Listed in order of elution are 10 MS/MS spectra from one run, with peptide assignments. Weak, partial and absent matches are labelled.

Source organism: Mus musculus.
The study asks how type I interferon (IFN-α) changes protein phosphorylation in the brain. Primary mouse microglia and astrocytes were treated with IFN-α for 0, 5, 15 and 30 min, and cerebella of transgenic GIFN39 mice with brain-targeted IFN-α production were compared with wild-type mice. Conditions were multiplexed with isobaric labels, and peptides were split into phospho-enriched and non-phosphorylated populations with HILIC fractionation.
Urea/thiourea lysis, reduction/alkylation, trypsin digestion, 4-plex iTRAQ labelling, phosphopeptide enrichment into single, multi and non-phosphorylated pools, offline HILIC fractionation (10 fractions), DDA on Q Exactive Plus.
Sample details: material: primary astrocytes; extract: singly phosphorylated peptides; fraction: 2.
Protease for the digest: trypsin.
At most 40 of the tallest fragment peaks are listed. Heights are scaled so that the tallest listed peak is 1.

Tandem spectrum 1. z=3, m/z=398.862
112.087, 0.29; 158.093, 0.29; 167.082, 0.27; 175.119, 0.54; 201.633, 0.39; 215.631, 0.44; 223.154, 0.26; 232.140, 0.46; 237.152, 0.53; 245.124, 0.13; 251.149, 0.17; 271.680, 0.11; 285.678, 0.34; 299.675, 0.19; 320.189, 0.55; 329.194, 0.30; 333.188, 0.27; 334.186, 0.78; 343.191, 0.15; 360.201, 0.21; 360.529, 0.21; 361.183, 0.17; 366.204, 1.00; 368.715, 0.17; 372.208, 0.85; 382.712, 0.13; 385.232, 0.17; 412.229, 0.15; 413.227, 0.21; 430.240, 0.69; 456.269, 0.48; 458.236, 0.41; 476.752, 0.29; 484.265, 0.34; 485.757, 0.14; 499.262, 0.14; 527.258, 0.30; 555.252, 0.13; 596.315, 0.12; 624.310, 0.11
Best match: (itraq4)-ERAPS(ph)PASR
Confidence: 99%
Modifications: an iTRAQ 4-plex tag on the N-terminus and phosphorylation on S5 | Calculated monoisotopic mass: 1193.5676 Da | Matched intensity: 46% | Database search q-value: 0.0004 | Observed mass: 1193.564 Da
Annotation:
112.087, 0.29 [R-NH3 immonium]; 158.093, 0.29 [y1-NH3]; 167.082, 0.27 [?]; 175.119, 0.54 [y1]; 201.633, 0.39 [?]; 215.631, 0.44 [b2++]; 223.154, 0.26 [?]; 232.140, 0.46 [?]; 237.152, 0.53 [?]; 245.124, 0.13 [y2-NH3]; 251.149, 0.17 [b3++]; 271.680, 0.11 [?]; 285.678, 0.34 [?]; 299.675, 0.19 [b4++]; 320.189, 0.55 [?]; 329.194, 0.30 [?]; 333.188, 0.27 [y3]; 334.186, 0.78 [b5-H3PO4++]; 343.191, 0.15 [?]; 360.201, 0.21 [?]; 360.529, 0.21 [?]; 361.183, 0.17 [?]; 366.204, 1.00 [precursor-H3PO4+++]; 368.715, 0.17 [?]; 372.208, 0.85 [?]; 382.712, 0.13 [b6-H3PO4++]; 385.232, 0.17 [?]; 412.229, 0.15 [y4-H2O]; 413.227, 0.21 [b2-NH3]; 430.240, 0.69 [y4]; 456.269, 0.48 [?]; 458.236, 0.41 [?]; 476.752, 0.29 [?]; 484.265, 0.34 [b3-NH3]; 485.757, 0.14 [?]; 499.262, 0.14 [y5-H3PO4]; 527.258, 0.30 [?]; 555.252, 0.13 [?]; 596.315, 0.12 [y6-H3PO4]; 624.310, 0.11 [?]

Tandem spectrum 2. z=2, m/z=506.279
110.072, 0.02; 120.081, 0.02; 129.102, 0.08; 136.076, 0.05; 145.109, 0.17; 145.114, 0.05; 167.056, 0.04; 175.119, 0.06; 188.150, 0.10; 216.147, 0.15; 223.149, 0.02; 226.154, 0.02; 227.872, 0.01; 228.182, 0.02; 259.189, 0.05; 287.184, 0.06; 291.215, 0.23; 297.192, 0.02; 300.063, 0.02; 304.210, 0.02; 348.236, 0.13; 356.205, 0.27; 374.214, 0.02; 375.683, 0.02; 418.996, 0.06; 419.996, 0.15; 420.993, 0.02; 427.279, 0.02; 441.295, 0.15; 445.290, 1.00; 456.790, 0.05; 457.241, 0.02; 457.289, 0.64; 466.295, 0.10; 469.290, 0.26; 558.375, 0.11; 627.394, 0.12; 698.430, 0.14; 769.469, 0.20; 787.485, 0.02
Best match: (itraq4)-AAS(ph)LPGK(itraq4)
Confidence: 99%
Modifications: an iTRAQ 4-plex tag on the N-terminus, phosphorylation on S3 and an iTRAQ 4-plex tag on K7 | Calculated monoisotopic mass: 1010.5405 Da | Matched intensity: 73% | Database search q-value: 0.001 | Observed mass: 1010.543 Da
Annotation:
110.072, 0.02 [?]; 120.081, 0.02 [?]; 129.102, 0.08 [?]; 136.076, 0.05 [?]; 145.109, 0.17 [whole tag]; 145.114, 0.05 [?]; 167.056, 0.04 [?]; 175.119, 0.06 [?]; 188.150, 0.10 [a1]; 216.147, 0.15 [b1]; 223.149, 0.02 [?]; 226.154, 0.02 [?]; 227.872, 0.01 [?]; 228.182, 0.02 [?]; 259.189, 0.05 [a2]; 287.184, 0.06 [b2]; 291.215, 0.23 [y1]; 297.192, 0.02 [?]; 300.063, 0.02 [?]; 304.210, 0.02 [?]; 348.236, 0.13 [y2]; 356.205, 0.27 [b3-H3PO4]; 374.214, 0.02 [?]; 375.683, 0.02 [?]; 418.996, 0.06 [?]; 419.996, 0.15 [?]; 420.993, 0.02 [?]; 427.279, 0.02 [y3-H2O]; 441.295, 0.15 [?]; 445.290, 1.00 [y3]; 456.790, 0.05 [?]; 457.241, 0.02 [?]; 457.289, 0.64 [precursor-H3PO4++]; 466.295, 0.10 [?]; 469.290, 0.26 [b4-H3PO4]; 558.375, 0.11 [y4]; 627.394, 0.12 [y5-H3PO4]; 698.430, 0.14 [y6-H3PO4]; 769.469, 0.20 [?]; 787.485, 0.02 [?]

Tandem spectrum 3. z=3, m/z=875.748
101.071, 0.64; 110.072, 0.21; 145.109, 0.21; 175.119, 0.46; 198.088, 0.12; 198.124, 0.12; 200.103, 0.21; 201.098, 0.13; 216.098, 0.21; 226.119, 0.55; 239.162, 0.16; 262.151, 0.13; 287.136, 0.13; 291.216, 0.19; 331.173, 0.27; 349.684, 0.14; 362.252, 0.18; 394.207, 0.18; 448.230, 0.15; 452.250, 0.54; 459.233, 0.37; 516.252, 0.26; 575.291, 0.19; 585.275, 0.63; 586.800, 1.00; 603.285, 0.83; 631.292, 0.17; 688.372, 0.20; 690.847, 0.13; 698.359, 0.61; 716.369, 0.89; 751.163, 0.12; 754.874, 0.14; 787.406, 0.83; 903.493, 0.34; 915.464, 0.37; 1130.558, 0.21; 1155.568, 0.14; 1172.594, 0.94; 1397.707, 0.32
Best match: (itraq4)-GEQGSLAQSQPQPGDK(itraq4)NS(ph)WSR
Confidence: 98%
Modifications: an iTRAQ 4-plex tag on the N-terminus, an iTRAQ 4-plex tag on K16 and phosphorylation on S18 | Calculated monoisotopic mass: 2624.2224 Da | Matched intensity: 87% | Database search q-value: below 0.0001 | Observed mass: 2624.222 Da
Annotation:
101.071, 0.64 [Q immonium]; 110.072, 0.21 [?]; 145.109, 0.21 [whole tag]; 175.119, 0.46 [y1]; 198.088, 0.12 [int QS-H2O]; 198.124, 0.12 [int QP-CO]; 200.103, 0.21 [int AQ]; 201.098, 0.13 [?]; 216.098, 0.21 [int QS]; 226.119, 0.55 [int QP]; 239.162, 0.16 [?]; 262.151, 0.13 [y2]; 287.136, 0.13 [int AQS]; 291.216, 0.19 [?]; 331.173, 0.27 [b2]; 349.684, 0.14 [?]; 362.252, 0.18 [?]; 394.207, 0.18 [?]; 448.230, 0.15 [y3]; 452.250, 0.54 [y6-H3PO4++]; 459.233, 0.37 [b3]; 516.252, 0.26 [b4]; 575.291, 0.19 [a5]; 585.275, 0.63 [b5-H2O]; 586.800, 1.00 [y9-H3PO4++]; 603.285, 0.83 [b5]; 631.292, 0.17 [y5-H3PO4]; 688.372, 0.20 [a6]; 690.847, 0.13 [?]; 698.359, 0.61 [b6-H2O]; 716.369, 0.89 [b6]; 751.163, 0.12 [?]; 754.874, 0.14 [?]; 787.406, 0.83 [b7]; 903.493, 0.34 [y6-H3PO4]; 915.464, 0.37 [b8]; 1130.558, 0.21 [b10]; 1155.568, 0.14 [?]; 1172.594, 0.94 [y9-H3PO4]; 1397.707, 0.32 [y11-H3PO4]

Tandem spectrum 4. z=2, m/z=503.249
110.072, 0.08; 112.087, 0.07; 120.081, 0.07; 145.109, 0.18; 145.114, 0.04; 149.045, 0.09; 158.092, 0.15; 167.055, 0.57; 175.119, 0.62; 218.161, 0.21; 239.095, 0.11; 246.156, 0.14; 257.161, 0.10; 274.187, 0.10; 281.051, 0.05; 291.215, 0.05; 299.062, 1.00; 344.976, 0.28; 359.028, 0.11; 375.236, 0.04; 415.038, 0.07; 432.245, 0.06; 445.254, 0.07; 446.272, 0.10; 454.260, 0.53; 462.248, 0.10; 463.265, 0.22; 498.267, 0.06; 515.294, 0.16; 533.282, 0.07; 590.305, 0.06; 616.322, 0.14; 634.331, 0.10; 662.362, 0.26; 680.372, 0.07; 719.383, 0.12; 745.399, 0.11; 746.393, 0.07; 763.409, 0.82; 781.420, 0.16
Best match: (itraq4)-TFS(ph)ATVR
Confidence: 99%
Modifications: an iTRAQ 4-plex tag on the N-terminus and phosphorylation on S3 | Calculated monoisotopic mass: 1004.4814 Da | Matched intensity: 40% | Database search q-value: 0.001 | Observed mass: 1004.483 Da
Annotation:
110.072, 0.08 [?]; 112.087, 0.07 [R-NH3 immonium]; 120.081, 0.07 [F immonium]; 145.109, 0.18 [whole tag]; 145.114, 0.04 [?]; 149.045, 0.09 [?]; 158.092, 0.15 [y1-NH3]; 167.055, 0.57 [?]; 175.119, 0.62 [y1]; 218.161, 0.21 [a1]; 239.095, 0.11 [?]; 246.156, 0.14 [b1]; 257.161, 0.10 [y2-NH3]; 274.187, 0.10 [y2]; 281.051, 0.05 [?]; 291.215, 0.05 [?]; 299.062, 1.00 [?]; 344.976, 0.28 [?]; 359.028, 0.11 [?]; 375.236, 0.04 [y3]; 415.038, 0.07 [?]; 432.245, 0.06 [?]; 445.254, 0.07 [?]; 446.272, 0.10 [y4]; 454.260, 0.53 [precursor-H3PO4++]; 462.248, 0.10 [b3-H3PO4]; 463.265, 0.22 [?]; 498.267, 0.06 [?]; 515.294, 0.16 [y5-H3PO4]; 533.282, 0.07 [b4-H3PO4]; 590.305, 0.06 [?]; 616.322, 0.14 [?]; 634.331, 0.10 [b5-H3PO4]; 662.362, 0.26 [y6-H3PO4]; 680.372, 0.07 [?]; 719.383, 0.12 [?]; 745.399, 0.11 [?]; 746.393, 0.07 [?]; 763.409, 0.82 [?]; 781.420, 0.16 [?]

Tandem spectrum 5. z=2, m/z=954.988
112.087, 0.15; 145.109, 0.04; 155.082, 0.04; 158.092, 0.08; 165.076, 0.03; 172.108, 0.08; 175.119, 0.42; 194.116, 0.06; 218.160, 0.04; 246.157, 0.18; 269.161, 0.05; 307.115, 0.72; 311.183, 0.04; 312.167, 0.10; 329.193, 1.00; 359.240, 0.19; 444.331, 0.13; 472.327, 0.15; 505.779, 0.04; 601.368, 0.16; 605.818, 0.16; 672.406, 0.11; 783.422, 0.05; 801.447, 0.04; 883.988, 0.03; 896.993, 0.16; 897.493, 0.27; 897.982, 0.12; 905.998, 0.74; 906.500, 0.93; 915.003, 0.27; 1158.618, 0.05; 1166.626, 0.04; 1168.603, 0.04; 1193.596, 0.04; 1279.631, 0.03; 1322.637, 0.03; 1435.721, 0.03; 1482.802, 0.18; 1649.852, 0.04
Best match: (itraq4)-TLLEAENSRLQT(ph)PGR
Confidence: 98%
Modifications: an iTRAQ 4-plex tag on the N-terminus and phosphorylation on T12 | Calculated monoisotopic mass: 1907.9588 Da | Matched intensity: 70% | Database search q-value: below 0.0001 | Observed mass: 1907.961 Da
Annotation:
112.087, 0.15 [R-NH3 immonium]; 145.109, 0.04 [whole tag]; 155.082, 0.04 [int PG]; 158.092, 0.08 [y1-NH3]; 165.076, 0.03 [?]; 172.108, 0.08 [?]; 175.119, 0.42 [y1]; 194.116, 0.06 [?]; 218.160, 0.04 [a1]; 246.157, 0.18 [b1]; 269.161, 0.05 [?]; 307.115, 0.72 [?]; 311.183, 0.04 [y3-H2O]; 312.167, 0.10 [y3-NH3]; 329.193, 1.00 [y3]; 359.240, 0.19 [b2]; 444.331, 0.13 [a3]; 472.327, 0.15 [b3]; 505.779, 0.04 [y9-H3PO4++]; 601.368, 0.16 [b4]; 605.818, 0.16 [y11-H3PO4++]; 672.406, 0.11 [b5]; 783.422, 0.05 [?]; 801.447, 0.04 [b6]; 883.988, 0.03 [?]; 896.993, 0.16 [?]; 897.493, 0.27 [?]; 897.982, 0.12 [?]; 905.998, 0.74 [precursor-H3PO4++]; 906.500, 0.93 [precursor-H3PO4++ isotope]; 915.003, 0.27 [?]; 1158.618, 0.05 [b9]; 1166.626, 0.04 [?]; 1168.603, 0.04 [?]; 1193.596, 0.04 [?]; 1279.631, 0.03 [?]; 1322.637, 0.03 [?]; 1435.721, 0.03 [?]; 1482.802, 0.18 [b12-H3PO4]; 1649.852, 0.04 [?]

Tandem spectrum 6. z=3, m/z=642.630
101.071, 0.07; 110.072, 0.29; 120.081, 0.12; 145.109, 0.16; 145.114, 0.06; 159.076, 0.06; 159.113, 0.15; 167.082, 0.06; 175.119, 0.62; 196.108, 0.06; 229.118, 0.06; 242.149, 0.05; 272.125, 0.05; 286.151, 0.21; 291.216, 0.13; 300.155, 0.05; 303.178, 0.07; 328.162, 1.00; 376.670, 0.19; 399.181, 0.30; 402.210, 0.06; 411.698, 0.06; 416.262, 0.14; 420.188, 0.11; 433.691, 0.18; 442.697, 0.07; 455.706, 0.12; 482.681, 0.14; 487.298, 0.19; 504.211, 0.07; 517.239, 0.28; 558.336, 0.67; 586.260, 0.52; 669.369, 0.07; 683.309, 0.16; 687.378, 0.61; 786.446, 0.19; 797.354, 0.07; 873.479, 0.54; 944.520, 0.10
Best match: (itraq4)-EAGDS(ph)PNSASVEAALQR
Confidence: 98%
Modifications: an iTRAQ 4-plex tag on the N-terminus and phosphorylation on S5 | Calculated monoisotopic mass: 1924.8649 Da | Matched intensity: 62% | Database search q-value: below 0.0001 | Observed mass: 1924.868 Da
Annotation:
101.071, 0.07 [Q immonium]; 110.072, 0.29 [?]; 120.081, 0.12 [?]; 145.109, 0.16 [whole tag]; 145.114, 0.06 [?]; 159.076, 0.06 [int SA]; 159.113, 0.15 [?]; 167.082, 0.06 [?]; 175.119, 0.62 [y1]; 196.108, 0.06 [?]; 229.118, 0.06 [int VE]; 242.149, 0.05 [int LQ]; 272.125, 0.05 [int EAA]; 286.151, 0.21 [y2-NH3]; 291.216, 0.13 [?]; 300.155, 0.05 [int VEA]; 303.178, 0.07 [y2]; 328.162, 1.00 [?]; 376.670, 0.19 [?]; 399.181, 0.30 [?]; 402.210, 0.06 [b3]; 411.698, 0.06 [?]; 416.262, 0.14 [y3]; 420.188, 0.11 [?]; 433.691, 0.18 [?]; 442.697, 0.07 [?]; 455.706, 0.12 [?]; 482.681, 0.14 [?]; 487.298, 0.19 [y4]; 504.211, 0.07 [?]; 517.239, 0.28 [b4]; 558.336, 0.67 [y5]; 586.260, 0.52 [b5-H3PO4]; 669.369, 0.07 [y6-H2O]; 683.309, 0.16 [b6-H3PO4]; 687.378, 0.61 [y6]; 786.446, 0.19 [y7]; 797.354, 0.07 [b7-H3PO4]; 873.479, 0.54 [y8]; 944.520, 0.10 [y9]

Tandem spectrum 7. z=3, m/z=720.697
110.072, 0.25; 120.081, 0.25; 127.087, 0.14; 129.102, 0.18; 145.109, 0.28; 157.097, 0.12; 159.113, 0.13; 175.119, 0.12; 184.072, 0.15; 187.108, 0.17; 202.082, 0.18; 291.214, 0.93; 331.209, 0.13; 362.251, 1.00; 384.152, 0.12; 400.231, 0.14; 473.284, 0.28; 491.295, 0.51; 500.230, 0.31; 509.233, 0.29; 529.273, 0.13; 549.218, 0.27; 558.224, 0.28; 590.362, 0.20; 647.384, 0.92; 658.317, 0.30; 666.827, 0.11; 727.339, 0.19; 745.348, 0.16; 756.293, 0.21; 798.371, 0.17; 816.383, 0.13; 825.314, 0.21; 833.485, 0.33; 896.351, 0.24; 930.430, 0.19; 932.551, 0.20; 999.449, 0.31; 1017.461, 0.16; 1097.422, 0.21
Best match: (itraq4)-SVS(ph)EESANSLVSVGVEAK(itraq4)
Confidence: 98%
Modifications: an iTRAQ 4-plex tag on the N-terminus, phosphorylation on S3 and an iTRAQ 4-plex tag on K18 | Calculated monoisotopic mass: 2159.0602 Da | Matched intensity: 73% | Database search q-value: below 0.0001 | Observed mass: 2159.069 Da
Annotation:
110.072, 0.25 [?]; 120.081, 0.25 [?]; 127.087, 0.14 [?]; 129.102, 0.18 [int VG-CO]; 145.109, 0.28 [whole tag]; 157.097, 0.12 [int VG]; 159.113, 0.13 [int VS-CO]; 175.119, 0.12 [?]; 184.072, 0.15 [int NS-H2O]; 187.108, 0.17 [int VS]; 202.082, 0.18 [int NS]; 291.214, 0.93 [y1]; 331.209, 0.13 [b2]; 362.251, 1.00 [y2]; 384.152, 0.12 [?]; 400.231, 0.14 [b3-H3PO4]; 473.284, 0.28 [y3-H2O]; 491.295, 0.51 [y3]; 500.230, 0.31 [?]; 509.233, 0.29 [?]; 529.273, 0.13 [b4-H3PO4]; 549.218, 0.27 [?]; 558.224, 0.28 [?]; 590.362, 0.20 [y4]; 647.384, 0.92 [y5]; 658.317, 0.30 [b5-H3PO4]; 666.827, 0.11 [?]; 727.339, 0.19 [?]; 745.348, 0.16 [b6-H3PO4]; 756.293, 0.21 [b5]; 798.371, 0.17 [?]; 816.383, 0.13 [b7-H3PO4]; 825.314, 0.21 [b6-H2O]; 833.485, 0.33 [y7]; 896.351, 0.24 [b7-H2O]; 930.430, 0.19 [b8-H3PO4]; 932.551, 0.20 [y8]; 999.449, 0.31 [?]; 1017.461, 0.16 [b9-H3PO4]; 1097.422, 0.21 [b9-H2O]

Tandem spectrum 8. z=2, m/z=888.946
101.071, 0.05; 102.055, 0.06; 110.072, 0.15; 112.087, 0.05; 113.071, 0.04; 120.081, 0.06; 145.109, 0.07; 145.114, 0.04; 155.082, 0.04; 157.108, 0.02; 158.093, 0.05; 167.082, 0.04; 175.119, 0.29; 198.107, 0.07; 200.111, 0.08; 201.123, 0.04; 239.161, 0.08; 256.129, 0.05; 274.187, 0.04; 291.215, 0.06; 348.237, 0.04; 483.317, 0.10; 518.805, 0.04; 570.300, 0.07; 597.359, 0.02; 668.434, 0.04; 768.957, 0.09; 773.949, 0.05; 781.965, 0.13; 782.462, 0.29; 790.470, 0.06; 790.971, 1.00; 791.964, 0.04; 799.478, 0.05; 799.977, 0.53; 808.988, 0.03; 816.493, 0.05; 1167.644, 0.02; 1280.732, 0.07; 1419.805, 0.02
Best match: (itraq4)-RLS(ph)NVS(ph)LTGLGTVR
Confidence: 80%
Observed mass: 1775.877 Da
Annotation:
101.071, 0.05 [?]; 102.055, 0.06 [?]; 110.072, 0.15 [?]; 112.087, 0.05 [R-NH3 immonium]; 113.071, 0.04 [?]; 120.081, 0.06 [?]; 145.109, 0.07 [whole tag]; 145.114, 0.04 [?]; 155.082, 0.04 [?]; 157.108, 0.02 [y1-H2O]; 158.093, 0.05 [y1-NH3]; 167.082, 0.04 [?]; 175.119, 0.29 [y1]; 198.107, 0.07 [?]; 200.111, 0.08 [?]; 201.123, 0.04 [?]; 239.161, 0.08 [?]; 256.129, 0.05 [?]; 274.187, 0.04 [y2]; 291.215, 0.06 [?]; 348.237, 0.04 [?]; 483.317, 0.10 [b3-H3PO4]; 518.805, 0.04 [?]; 570.300, 0.07 [?]; 597.359, 0.02 [b4-H3PO4]; 668.434, 0.04 [?]; 768.957, 0.09 [?]; 773.949, 0.05 [?]; 781.965, 0.13 [?]; 782.462, 0.29 [?]; 790.470, 0.06 [?]; 790.971, 1.00 [?]; 791.964, 0.04 [?]; 799.478, 0.05 [y8-NH3]; 799.977, 0.53 [?]; 808.988, 0.03 [?]; 816.493, 0.05 [y8]; 1167.644, 0.02 [?]; 1280.732, 0.07 [?]; 1419.805, 0.02 [?]

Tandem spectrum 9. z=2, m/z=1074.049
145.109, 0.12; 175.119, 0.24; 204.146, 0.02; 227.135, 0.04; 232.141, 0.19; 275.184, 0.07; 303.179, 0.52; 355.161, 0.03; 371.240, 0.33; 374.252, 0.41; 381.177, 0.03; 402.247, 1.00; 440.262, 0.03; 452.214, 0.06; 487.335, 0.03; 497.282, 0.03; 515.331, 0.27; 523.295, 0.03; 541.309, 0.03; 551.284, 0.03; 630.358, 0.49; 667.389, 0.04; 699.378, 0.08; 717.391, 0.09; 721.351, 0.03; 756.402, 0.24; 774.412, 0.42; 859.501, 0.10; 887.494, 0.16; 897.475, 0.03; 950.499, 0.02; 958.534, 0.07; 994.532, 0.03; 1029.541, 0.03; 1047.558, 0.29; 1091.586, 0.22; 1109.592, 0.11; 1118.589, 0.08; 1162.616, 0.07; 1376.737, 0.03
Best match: (itraq4)-SAVLDSGLAPPGEAVTS(ph)PVR
Confidence: 95%
Modifications: an iTRAQ 4-plex tag on the N-terminus and phosphorylation on S17 | Calculated monoisotopic mass: 2146.0793 Da | Matched intensity: 88% | Observed mass: 2146.083 Da
Annotation:
145.109, 0.12 [whole tag]; 175.119, 0.24 [y1]; 204.146, 0.02 [a1]; 227.135, 0.04 [?]; 232.141, 0.19 [b1]; 275.184, 0.07 [a2]; 303.179, 0.52 [b2]; 355.161, 0.03 [int PGEA]; 371.240, 0.33 [y3]; 374.252, 0.41 [a3]; 381.177, 0.03 [int PPGE]; 402.247, 1.00 [b3]; 440.262, 0.03 [y4-H3PO4]; 452.214, 0.06 [int PPGEA]; 487.335, 0.03 [a4]; 497.282, 0.03 [?]; 515.331, 0.27 [b4]; 523.295, 0.03 [?]; 541.309, 0.03 [y5-H3PO4]; 551.284, 0.03 [int PPGEAV]; 630.358, 0.49 [b5]; 667.389, 0.04 [?]; 699.378, 0.08 [b6-H2O]; 717.391, 0.09 [b6]; 721.351, 0.03 [?]; 756.402, 0.24 [b7-H2O]; 774.412, 0.42 [b7]; 859.501, 0.10 [a8]; 887.494, 0.16 [b8]; 897.475, 0.03 [y9-H3PO4]; 950.499, 0.02 [?]; 958.534, 0.07 [b9]; 994.532, 0.03 [y10-H3PO4]; 1029.541, 0.03 [?]; 1047.558, 0.29 [?]; 1091.586, 0.22 [y11-H3PO4]; 1109.592, 0.11 [?]; 1118.589, 0.08 [?]; 1162.616, 0.07 [y12-H3PO4]; 1376.737, 0.03 [?]

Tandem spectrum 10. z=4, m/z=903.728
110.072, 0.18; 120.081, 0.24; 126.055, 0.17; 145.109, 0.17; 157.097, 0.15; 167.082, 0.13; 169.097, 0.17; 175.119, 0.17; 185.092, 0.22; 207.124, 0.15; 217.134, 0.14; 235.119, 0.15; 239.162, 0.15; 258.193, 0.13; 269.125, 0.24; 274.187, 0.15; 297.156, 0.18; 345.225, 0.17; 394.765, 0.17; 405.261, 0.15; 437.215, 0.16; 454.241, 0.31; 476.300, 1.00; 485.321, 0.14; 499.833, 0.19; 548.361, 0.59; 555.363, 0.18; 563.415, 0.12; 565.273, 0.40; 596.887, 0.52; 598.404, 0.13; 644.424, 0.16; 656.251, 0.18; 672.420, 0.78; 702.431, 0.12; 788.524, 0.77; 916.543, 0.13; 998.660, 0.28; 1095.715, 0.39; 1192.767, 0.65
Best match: (itraq4)-LFAPVPFPSGSTEDVS(ph)PGGGPAQPPPLPQK(itraq4)K(itraq4)
Confidence: 50%
Runners-up: (itraq4)-LFAPVPFPS(ph)GSTEDVSPGGGPAQPPPLPQK(itraq4)K(itraq4) (15%); (itraq4)-LFAPVPFPSGS(ph)TEDVSPGGGPAQPPPLPQK(itraq4)K(itraq4) (15%); (itraq4)-LFAPVPFPSGST(ph)EDVSPGGGPAQPPPLPQK(itraq4)K(itraq4) (5%)
Observed mass: 3610.883 Da
Annotation, taking the likeliest candidate:
110.072, 0.18 [?]; 120.081, 0.24 [F immonium]; 126.055, 0.17 [?]; 145.109, 0.17 [whole tag]; 157.097, 0.15 [int PS-CO]; 167.082, 0.13 [int PS-H2O]; 169.097, 0.17 [int AP]; 175.119, 0.17 [?]; 185.092, 0.22 [int PS]; 207.124, 0.15 [?]; 217.134, 0.14 [?]; 235.119, 0.15 [?]; 239.162, 0.15 [?]; 258.193, 0.13 [b1]; 269.125, 0.24 [int PGGG]; 274.187, 0.15 [y1-NH3]; 297.156, 0.18 [int PAQ]; 345.225, 0.17 [?]; 394.765, 0.17 [y4++]; 405.261, 0.15 [b2]; 437.215, 0.16 [int PGGGPA]; 454.241, 0.31 [?]; 476.300, 1.00 [b3]; 485.321, 0.14 [?]; 499.833, 0.19 [y6++]; 548.361, 0.59 [y7++]; 555.363, 0.18 [?]; 563.415, 0.12 [y2]; 565.273, 0.40 [?]; 596.887, 0.52 [y8++]; 598.404, 0.13 [?]; 644.424, 0.16 [a5]; 656.251, 0.18 [?]; 672.420, 0.78 [b5]; 702.431, 0.12 [?]; 788.524, 0.77 [y4]; 916.543, 0.13 [b7]; 998.660, 0.28 [y6]; 1095.715, 0.39 [y7]; 1192.767, 0.65 [y8]